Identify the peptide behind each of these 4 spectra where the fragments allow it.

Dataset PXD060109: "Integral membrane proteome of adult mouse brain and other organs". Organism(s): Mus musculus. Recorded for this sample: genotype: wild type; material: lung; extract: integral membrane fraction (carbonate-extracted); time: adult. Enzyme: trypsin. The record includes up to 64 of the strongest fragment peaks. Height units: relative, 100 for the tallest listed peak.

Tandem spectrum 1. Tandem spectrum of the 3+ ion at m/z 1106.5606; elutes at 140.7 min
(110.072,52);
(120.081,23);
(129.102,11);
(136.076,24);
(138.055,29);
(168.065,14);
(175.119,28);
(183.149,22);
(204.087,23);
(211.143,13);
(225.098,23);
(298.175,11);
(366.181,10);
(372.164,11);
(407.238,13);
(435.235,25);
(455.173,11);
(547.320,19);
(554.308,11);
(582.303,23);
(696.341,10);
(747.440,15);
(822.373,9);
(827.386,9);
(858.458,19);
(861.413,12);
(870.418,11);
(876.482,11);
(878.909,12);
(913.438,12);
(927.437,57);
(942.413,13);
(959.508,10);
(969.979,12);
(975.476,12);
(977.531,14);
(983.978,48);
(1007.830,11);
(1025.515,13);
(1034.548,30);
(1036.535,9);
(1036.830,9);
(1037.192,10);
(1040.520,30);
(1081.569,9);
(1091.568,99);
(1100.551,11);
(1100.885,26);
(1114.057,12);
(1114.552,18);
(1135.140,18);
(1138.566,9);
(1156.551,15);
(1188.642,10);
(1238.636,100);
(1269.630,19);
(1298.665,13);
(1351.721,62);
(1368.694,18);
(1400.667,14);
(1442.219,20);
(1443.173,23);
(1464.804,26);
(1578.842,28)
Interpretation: PLSHFNMDTLLMTTHNLLFGGTETVGTTLR (prob. 99%)
PTMs: none; Cleavages seen: 22 of 29; From protein: Cytochrome P450 2F2 (Cyp2f2, P33267); Residues: 279-308; Organism: Mus musculus; Peptide ends: one end was not made by the enzyme
Annotation: 110.072 -> immonium H, 120.081 -> immonium F, 175.119 -> y1, 183.149 -> a2, 211.143 -> b2, 225.098 -> internal SH, 298.175 -> b3, 372.164 -> internal SHF, 407.238 -> a4, 435.235 -> b4, 547.320 -> y5, 554.308 -> a5, 582.303 -> b5, 696.341 -> b6, 747.440 -> y7, 827.386 -> b7, 858.458 -> y16++, 861.413 -> b15-H2O++, 870.418 -> b15++, 876.482 -> y8, 927.437 -> b16++, 942.413 -> b8, 959.508 -> y18++, 975.476 -> b17-NH3++, 977.531 -> y9, 983.978 -> b17++, 1034.548 -> y10, 1040.520 -> b18++, 1081.569 -> y20++, 1091.568 -> y11, 1100.551 -> precursor-H2O+++, 1100.885 -> precursor-NH3+++, 1114.057 -> b19++, 1114.552 -> b19++ 13C, 1156.551 -> b10, 1188.642 -> y22++, 1238.636 -> y12, 1269.630 -> b11, 1351.721 -> y13, 1368.694 -> y25++, 1400.667 -> b12, 1442.219 -> y26++, 1464.804 -> y14, 1578.842 -> y15

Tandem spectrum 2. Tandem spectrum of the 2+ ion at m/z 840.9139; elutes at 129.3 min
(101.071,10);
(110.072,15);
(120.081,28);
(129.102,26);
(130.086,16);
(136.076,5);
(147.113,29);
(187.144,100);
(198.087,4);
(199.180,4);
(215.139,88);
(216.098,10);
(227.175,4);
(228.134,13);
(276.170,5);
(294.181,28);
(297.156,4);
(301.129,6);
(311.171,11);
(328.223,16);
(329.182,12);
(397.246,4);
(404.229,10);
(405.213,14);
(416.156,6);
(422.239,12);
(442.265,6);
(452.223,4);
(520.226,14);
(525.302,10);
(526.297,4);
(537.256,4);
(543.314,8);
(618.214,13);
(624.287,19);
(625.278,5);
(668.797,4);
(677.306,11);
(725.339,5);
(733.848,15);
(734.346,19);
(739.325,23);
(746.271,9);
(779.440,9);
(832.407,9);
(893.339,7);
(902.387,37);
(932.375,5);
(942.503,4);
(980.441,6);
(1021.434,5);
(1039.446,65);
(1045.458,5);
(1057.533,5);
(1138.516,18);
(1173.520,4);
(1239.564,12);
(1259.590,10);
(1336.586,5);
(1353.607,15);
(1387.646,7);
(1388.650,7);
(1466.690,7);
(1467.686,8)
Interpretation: TLLNTVHYDSDQFK (prob. 99%)
PTMs: none; Cleavages seen: 11 of 13; From protein: Cytochrome P450 2F2 (Cyp2f2, P33267); Residues: 390-403; Organism: Mus musculus; Peptide ends: one end was not made by the enzyme
Annotation: 101.071 -> immonium Q, 110.072 -> immonium H, 120.081 -> immonium F, 129.102 -> y1-H2O, 130.086 -> y1-NH3, 136.076 -> immonium Y, 147.113 -> y1, 187.144 -> a2, 198.087 -> internal NT-H2O, 199.180 -> internal LL-CO, 215.139 -> b2, 216.098 -> internal NT, 227.175 -> internal LL, 228.134 -> internal LN, 276.170 -> y2-H2O, 294.181 -> y2, 301.129 -> internal HY, 311.171 -> internal LNT-H2O, 328.223 -> b3, 329.182 -> internal LNT, 404.229 -> y3-H2O, 405.213 -> y3-NH3, 416.156 -> internal HYD, 422.239 -> y3, 442.265 -> b4, 452.223 -> internal NTVH, 520.226 -> y8++, 525.302 -> b5-H2O, 543.314 -> b5, 668.797 -> y11-NH3++, 677.306 -> y11++, 725.339 -> y12-NH3++, 733.848 -> y12++, 734.346 -> y12++ 13C, 739.325 -> y6, 779.440 -> b7, 832.407 -> precursor-NH3++, 902.387 -> y7, 942.503 -> b8, 1021.434 -> y8-H2O, 1039.446 -> y8, 1057.533 -> b9, 1138.516 -> y9, 1239.564 -> y10, 1259.590 -> b11, 1336.586 -> y11-NH3, 1353.607 -> y11, 1387.646 -> b12, 1388.650 -> b12 13C, 1466.690 -> y12, 1467.686 -> y12 13C

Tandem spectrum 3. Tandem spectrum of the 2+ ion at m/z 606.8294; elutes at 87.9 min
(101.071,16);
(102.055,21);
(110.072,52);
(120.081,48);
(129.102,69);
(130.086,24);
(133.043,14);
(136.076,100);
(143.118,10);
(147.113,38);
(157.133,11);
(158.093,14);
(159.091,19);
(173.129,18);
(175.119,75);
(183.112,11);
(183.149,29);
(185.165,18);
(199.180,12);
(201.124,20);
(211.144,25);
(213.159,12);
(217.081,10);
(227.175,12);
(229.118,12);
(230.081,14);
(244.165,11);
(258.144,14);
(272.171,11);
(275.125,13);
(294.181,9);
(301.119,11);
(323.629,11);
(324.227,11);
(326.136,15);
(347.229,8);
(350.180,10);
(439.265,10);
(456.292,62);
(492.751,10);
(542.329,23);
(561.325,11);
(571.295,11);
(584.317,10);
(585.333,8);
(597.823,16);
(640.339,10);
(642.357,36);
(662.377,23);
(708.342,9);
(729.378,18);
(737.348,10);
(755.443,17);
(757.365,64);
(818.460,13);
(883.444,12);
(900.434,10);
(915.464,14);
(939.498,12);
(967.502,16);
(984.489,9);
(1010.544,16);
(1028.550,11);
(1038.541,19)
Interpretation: (fo)-RLC(cam)LGEPLAR (prob. 85%)
PTMs: formylation on the N-terminus and carbamidomethylation on C3; Cleavages seen: 8 of 9; From protein: Cytochrome P450 2F2 (Cyp2f2, P33267); Residues: 434-443; Organism: Mus musculus
Annotation: 102.055 -> immonium E, 133.043 -> immonium C(cam), 158.093 -> y1-NH3, 175.119 -> y1, 439.265 -> y4-NH3, 456.292 -> y4, 571.295 -> b4, 585.333 -> y5, 597.823 -> precursor-H2O++, 642.357 -> y6, 755.443 -> y7, 757.365 -> b6, 915.464 -> y8, 967.502 -> b8, 1010.544 -> y9-H2O, 1028.550 -> y9, 1038.541 -> b9

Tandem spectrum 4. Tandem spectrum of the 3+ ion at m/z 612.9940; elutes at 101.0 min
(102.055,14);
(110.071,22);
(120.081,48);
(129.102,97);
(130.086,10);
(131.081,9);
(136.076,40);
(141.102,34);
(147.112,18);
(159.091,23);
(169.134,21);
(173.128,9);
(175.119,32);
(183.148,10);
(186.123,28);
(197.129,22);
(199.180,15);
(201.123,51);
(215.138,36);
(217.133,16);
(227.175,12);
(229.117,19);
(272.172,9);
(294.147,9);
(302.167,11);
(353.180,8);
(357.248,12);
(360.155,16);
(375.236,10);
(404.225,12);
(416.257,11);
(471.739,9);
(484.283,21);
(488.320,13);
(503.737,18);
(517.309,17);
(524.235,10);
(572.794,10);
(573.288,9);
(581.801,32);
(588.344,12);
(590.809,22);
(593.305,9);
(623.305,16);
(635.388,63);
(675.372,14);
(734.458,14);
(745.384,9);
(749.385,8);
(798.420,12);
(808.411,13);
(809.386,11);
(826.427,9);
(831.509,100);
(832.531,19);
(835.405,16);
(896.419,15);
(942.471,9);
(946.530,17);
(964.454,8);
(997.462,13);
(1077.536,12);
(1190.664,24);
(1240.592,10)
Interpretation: K(cam)M(ox)EGKPFDPVFILSR (prob. 55%); else (cam)-KM(ox)EGKPFDPVFILSR (prob. 20%); else KM(ox)EGK(cam)PFDPVFILSR (prob. 10%)
Same sequence; the site is what is uncertain.
From protein: Cytochrome P450 2F2 (Cyp2f2, P33267); Residues: 159-173; Organism: Mus musculus
Annotation for the first candidate: 102.055 -> immonium E, 120.081 -> immonium F, 175.119 -> y1, 360.155 -> internal PFD, 375.236 -> y3, 416.257 -> y7++, 488.320 -> y4, 503.737 -> b8++, 635.388 -> y5, 734.458 -> y6, 826.427 -> y14++, 831.509 -> y7, 942.471 -> b8-CH4SO, 946.530 -> y8, 1190.664 -> y10